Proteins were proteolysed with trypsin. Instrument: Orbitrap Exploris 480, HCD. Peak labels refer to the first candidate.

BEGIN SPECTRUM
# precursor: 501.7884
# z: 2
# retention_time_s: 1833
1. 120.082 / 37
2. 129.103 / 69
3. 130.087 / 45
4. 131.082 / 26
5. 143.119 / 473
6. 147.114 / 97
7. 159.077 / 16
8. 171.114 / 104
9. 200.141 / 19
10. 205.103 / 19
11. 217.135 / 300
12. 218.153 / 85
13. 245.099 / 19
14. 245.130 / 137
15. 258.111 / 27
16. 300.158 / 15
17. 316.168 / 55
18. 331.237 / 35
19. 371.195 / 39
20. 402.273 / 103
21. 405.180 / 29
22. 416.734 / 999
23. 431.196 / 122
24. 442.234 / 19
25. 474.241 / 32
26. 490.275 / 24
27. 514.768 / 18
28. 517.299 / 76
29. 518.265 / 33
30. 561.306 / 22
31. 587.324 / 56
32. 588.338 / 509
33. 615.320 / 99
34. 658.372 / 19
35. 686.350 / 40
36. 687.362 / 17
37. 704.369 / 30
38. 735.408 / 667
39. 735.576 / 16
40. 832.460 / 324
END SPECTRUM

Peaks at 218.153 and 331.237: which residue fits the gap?
A residue mass of 113.084, that of leucine or isoleucine (L/I), matches the observed gap of 113.084.

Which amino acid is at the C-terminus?
K = lysine.

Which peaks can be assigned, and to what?
y1 +K	147.114
y2 +A	218.153
y3 +L	331.237
y4 +A	402.273
y5 +D	517.299
y6 +A	588.338
y7 +F	735.408
y8 +P	832.460
y8²⁺	416.734
b2 +GL	171.114
y1-H2O	129.103
y1-NH3	130.087
y2-H2O	200.141
a2	143.119
internal PF-CO	217.135
internal PF	245.130
internal ADA	258.111
internal DAL	300.158
internal PFA	316.168
internal ADAL	371.195
internal FADA	405.180
internal PFAD	431.196
internal PFADAL	615.320
immonium F	120.082

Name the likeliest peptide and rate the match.
GLPFADALAK (near certain)

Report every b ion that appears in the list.
b2.